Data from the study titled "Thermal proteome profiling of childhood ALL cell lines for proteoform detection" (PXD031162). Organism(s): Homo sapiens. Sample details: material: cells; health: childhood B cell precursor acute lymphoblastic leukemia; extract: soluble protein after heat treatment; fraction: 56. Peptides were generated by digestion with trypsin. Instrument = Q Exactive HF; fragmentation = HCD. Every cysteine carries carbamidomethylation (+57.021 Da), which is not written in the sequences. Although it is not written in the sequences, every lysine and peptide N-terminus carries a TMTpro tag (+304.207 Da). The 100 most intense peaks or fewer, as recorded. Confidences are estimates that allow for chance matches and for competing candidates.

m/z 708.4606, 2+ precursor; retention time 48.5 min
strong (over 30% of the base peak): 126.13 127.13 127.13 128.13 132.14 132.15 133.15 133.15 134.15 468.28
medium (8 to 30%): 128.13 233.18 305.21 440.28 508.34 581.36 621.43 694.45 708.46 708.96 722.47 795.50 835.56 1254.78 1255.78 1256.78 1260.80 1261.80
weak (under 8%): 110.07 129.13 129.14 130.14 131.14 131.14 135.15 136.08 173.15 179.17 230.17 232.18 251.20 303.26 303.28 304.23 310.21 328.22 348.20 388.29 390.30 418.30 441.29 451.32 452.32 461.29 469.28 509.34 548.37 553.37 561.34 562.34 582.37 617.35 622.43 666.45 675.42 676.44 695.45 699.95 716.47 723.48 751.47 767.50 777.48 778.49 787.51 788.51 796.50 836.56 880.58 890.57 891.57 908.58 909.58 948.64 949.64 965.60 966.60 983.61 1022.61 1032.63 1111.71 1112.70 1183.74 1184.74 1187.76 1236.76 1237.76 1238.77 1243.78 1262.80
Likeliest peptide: YLITLGK
Match confidence: tentative
Other possibilities: YLLTLGK (tentative)
The I/L forms fit the peaks equally well.
Precursor neutral mass: 1414.907 Da
Peak assignments, taking the likeliest candidate: tag reporter (133.15); tag reporter (134.15); tag reporter (133.15); tag reporter (132.15); tag reporter (126.13); tag reporter (127.13); tag reporter (127.13); tag reporter (132.14); tag reporter (128.13); b1 (468.28); b2 (581.36); y2 (508.34); tag reporter (128.13); parent²⁺ (708.46); b3 (694.45); y4 (722.47); b4 (795.50); tag ion (305.21); y3 (621.43); parent²⁺ iso1 (708.96); a1 (440.28); y5 (835.56); y1 (451.32); tag reporter (131.14); b4-H2O (777.48); y6 (948.64); b5-H2O (890.57); b2 iso1 (582.37); b3 iso1 (695.45); b5 (908.58); b1 iso1 (469.28); tag reporter (129.13); b4 iso1 (796.50); a2 (553.37); y4 iso1 (723.48); y5 iso1 (836.56); a3 (666.45); b6 (965.60); y2 iso1 (509.34); tag reporter (131.14); y6 iso1 (949.64); b5 iso1 (909.58); y3 iso1 (622.43); b4-H2O iso1 (778.49); tag reporter (129.14); tag reporter (130.14); a5 (880.58); b5-H2O iso1 (891.57); y1 iso1 (452.32); a1 iso1 (441.29); b6 iso1 (966.60); a4 (767.50); tag reporter (135.15); parent-NH3²⁺ (699.95); internal-LIT (328.22); internal-LIT-H2O (310.21); imm. Y (136.08); b3-H2O (676.44)